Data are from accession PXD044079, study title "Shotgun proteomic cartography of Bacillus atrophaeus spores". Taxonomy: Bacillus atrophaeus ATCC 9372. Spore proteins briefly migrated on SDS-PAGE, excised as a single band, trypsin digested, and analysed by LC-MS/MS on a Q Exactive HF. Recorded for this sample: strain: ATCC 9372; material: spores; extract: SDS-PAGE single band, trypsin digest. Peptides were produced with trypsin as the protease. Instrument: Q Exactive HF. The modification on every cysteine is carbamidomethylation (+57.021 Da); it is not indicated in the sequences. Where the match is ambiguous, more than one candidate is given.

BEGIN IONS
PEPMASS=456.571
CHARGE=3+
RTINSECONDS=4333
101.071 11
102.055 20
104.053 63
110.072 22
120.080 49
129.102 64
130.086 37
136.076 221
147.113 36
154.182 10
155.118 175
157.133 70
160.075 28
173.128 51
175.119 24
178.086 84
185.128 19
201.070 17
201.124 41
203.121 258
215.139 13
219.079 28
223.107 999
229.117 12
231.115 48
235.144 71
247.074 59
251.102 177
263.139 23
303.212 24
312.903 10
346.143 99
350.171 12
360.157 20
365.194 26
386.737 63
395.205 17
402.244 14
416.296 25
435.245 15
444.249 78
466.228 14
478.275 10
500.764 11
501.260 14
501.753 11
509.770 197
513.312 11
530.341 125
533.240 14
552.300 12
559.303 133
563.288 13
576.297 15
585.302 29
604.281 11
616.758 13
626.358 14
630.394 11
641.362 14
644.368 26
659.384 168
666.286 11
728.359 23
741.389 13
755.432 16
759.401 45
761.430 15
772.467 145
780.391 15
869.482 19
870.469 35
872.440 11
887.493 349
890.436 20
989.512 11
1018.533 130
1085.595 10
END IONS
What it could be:
1) SYVMDLENIRK (almost certain, 99%)
PTMs: none
Calculated monoisotopic mass: 1366.6915 Da
Share of listed intensity explained: 79%
Protein's organism: Bacillus atrophaeus
Fragment annotation: 102.055 (E immonium); 104.053 (M immonium); 129.102 (y1-H2O); 130.086 (y1-NH3); 136.076 (Y immonium); 147.113 (y1); 201.124 (int(DL-CO)); 203.121 (int(VM-CO)); 219.079 (int(MD-CO)); 223.107 (a2); 229.117 (int(DL)); 231.115 (int(VM)); 235.144 (int(YV-CO)); 247.074 (int(MD)); 251.102 (b2); 263.139 (int(YV)); 303.212 (y2); 346.143 (int(VMD)); 350.171 (b3); 360.157 (int(MDL)); 386.737 (y6^2); 416.296 (y3); 435.245 (y7-H2O^2); 444.249 (y7^2); 500.764 (y8-H2O^2); 501.260 (y8-NH3^2); 509.770 (y8^2); 513.312 (y4-NH3); 530.341 (y4); 559.303 (y9^2); 659.384 (y5); 772.467 (y6); 869.482 (y7-H2O); 870.469 (y7-NH3); 887.493 (y7); 1018.533 (y8)